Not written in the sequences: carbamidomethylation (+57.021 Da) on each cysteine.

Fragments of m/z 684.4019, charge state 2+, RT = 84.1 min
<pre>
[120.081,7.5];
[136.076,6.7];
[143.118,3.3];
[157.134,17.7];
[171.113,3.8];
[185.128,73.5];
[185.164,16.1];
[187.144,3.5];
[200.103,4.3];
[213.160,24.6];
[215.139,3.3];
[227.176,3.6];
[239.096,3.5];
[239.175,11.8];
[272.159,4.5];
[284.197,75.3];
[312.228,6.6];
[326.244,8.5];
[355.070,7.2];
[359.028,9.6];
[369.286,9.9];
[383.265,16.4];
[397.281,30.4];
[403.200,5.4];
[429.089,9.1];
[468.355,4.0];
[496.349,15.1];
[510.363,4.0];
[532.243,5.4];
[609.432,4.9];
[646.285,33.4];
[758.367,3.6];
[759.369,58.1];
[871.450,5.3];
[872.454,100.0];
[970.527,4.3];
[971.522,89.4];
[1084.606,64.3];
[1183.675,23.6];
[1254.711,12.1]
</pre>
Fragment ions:
| m/z | ion |
|---|---|
| 143.118 | int. AV-CO |
| 157.134 | a2 |
| 171.113 | int. AV |
| 185.128 | b2 |
| 185.164 | int. VL-CO |
| 213.160 | int. VL |
| 227.176 | int. LL |
| 272.159 | y2 |
| 284.197 | b3 |
| 312.228 | int. VLV |
| 326.244 | int. LVL |
| 369.286 | a4 |
| 383.265 | int. AVLV |
| 397.281 | b4 |
| 403.200 | y3 |
| 468.355 | a5 |
| 496.349 | b5 |
| 532.243 | y4 |
| 609.432 | b6 |
| 646.285 | y5 |
| 759.369 | y6 |
| 872.454 | y7 |
| 971.522 | y8 |
| 1084.606 | y9 |
| 1183.675 | b11 |
| 1254.711 | y11 |
Top hit: IAVLVLLNEMSR[Label:13C(6)15N(4)] (prob. 0.99)
PTMs: a heavy SILAC label on R12 | Formula: C54[13C]6H108N12[15N]4O17S | Monoisotopic mass: 1366.7882 Da | Mass error: +0.8 ppm | Cleavages seen: 11 of 11 | From protein: Anaphase-promoting complex subunit 5 (ANAPC5, Q9UJX4) | Position in protein: 35-46 | Taxon: Homo sapiens

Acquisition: Sample origin: Homo sapiens. Sample conditions: material: kidney cells; treatment: proteasome inhibitor MG132; dose: 1 mM; time: 16 hours; medium: SILAC DMEM with 10% dialyzed fetal bovine serum; extract: K-ε-GG ubiquitin remnant peptide enrichment; method: SILAC (heavy Arg10/Lys6 vs light), Orbitrap Elite; silac mix: ASB11 overexpression (heavy) vs empty vector (light). Enzyme: trypsin. Spectra were acquired by HCD fragmentation.